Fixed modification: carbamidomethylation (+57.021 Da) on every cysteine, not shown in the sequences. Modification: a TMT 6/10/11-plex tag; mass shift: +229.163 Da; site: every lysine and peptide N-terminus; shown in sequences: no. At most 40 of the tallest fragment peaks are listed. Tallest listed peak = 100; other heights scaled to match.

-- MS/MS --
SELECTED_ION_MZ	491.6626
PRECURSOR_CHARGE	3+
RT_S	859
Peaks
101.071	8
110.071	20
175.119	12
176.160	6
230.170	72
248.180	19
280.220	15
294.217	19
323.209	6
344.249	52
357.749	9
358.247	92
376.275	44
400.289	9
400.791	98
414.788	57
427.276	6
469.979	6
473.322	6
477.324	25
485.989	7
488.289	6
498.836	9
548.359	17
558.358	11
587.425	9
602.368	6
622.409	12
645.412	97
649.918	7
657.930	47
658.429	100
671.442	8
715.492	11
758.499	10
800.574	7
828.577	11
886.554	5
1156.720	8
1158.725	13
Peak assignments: 101.071 is immonium Q; 230.170 is cleaved tag; 294.217 is b1^2+; 323.209 is y4^2+; 358.247 is b2^2+; 376.275 is y1; 414.788 is b3^2+; 477.324 is y2; 485.989 is prec-NH3^3+; 498.836 is b5^2+; 548.359 is y3; 587.425 is b1; 645.412 is y4; 715.492 is b2; 758.499 is y5; 800.574 is a3; 828.577 is b3; 886.554 is y6
Sequences that fit: {"KQLPATK": "99%"}
Formula: C59[13C]12H124N13[15N]3O16
Calculated mass: 1471.9695 Da
Mass error: -2.4 ppm
Intensity explained: 52%
Backbone bonds with an ion: 6 of 6
Source protein: Poly [ADP-ribose] polymerase 1 (PARP1, P26446)
Protein positions: 197-203
Organism: Gallus gallus

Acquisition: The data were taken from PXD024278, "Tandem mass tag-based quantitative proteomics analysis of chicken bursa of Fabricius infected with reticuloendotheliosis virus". The sample was taken from Gallus gallus. Experimental condition: strain: specific-pathogen-free chicken; material: bursa of Fabricius; fraction: 5. The protein sample was treated with trypsin for digestion. Spectra were acquired by HCD fragmentation; the instrument was Q Exactive Plus.